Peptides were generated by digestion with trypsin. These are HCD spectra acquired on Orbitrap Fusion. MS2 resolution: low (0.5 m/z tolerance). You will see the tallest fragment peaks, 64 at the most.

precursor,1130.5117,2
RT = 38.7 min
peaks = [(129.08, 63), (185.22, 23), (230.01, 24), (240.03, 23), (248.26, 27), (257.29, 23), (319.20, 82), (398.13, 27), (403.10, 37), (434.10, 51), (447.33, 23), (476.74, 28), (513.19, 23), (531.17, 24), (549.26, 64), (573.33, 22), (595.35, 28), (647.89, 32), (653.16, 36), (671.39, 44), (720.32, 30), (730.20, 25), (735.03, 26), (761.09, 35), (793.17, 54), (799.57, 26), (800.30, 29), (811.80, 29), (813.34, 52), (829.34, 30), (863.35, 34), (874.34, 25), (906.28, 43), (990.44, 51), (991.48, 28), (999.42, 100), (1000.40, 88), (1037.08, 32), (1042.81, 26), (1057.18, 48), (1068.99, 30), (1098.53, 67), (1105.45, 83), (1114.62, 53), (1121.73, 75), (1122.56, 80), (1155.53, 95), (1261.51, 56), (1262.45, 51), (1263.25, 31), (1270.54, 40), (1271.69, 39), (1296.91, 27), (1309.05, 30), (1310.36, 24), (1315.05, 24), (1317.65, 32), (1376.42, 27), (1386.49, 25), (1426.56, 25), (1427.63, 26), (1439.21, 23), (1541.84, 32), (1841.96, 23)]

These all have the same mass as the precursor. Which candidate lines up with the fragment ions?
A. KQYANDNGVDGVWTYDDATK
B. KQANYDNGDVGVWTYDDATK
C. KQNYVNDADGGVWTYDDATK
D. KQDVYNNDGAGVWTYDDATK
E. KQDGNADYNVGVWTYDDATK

A: KQYANDNGVDGVWTYDDATK. In terms of matched b and y ions, the counts are 16 for A, 14 for B, 12 for C, 12 for D and 12 for E.

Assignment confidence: almost certain
Labelled peaks:
y2 +TK: 248.26
y3 +A: 319.20
y4 +D: 434.10
y5 +D: 549.26
y7 +TY: 813.34
y8 +W: 999.42
y9 +V: 1098.53
y10 +G: 1155.53
y11 +D: 1270.54
y13 +GV: 1426.56
b2 +KQ: 257.29
b6: 720.32
b9 +NGV: 990.44
b10 +D: 1105.45
b12 +GV: 1261.51
y1-H2O: 129.08
y5-H2O: 531.17
b2-NH3: 240.03
b3-NH3: 403.10
b8-NH3: 874.34
a8: 863.35
prec-H2O²⁺: 1121.73
b9 M+1: 991.48
b12 M+1: 1262.45
y11 M+1: 1271.69
y13 M+1: 1427.63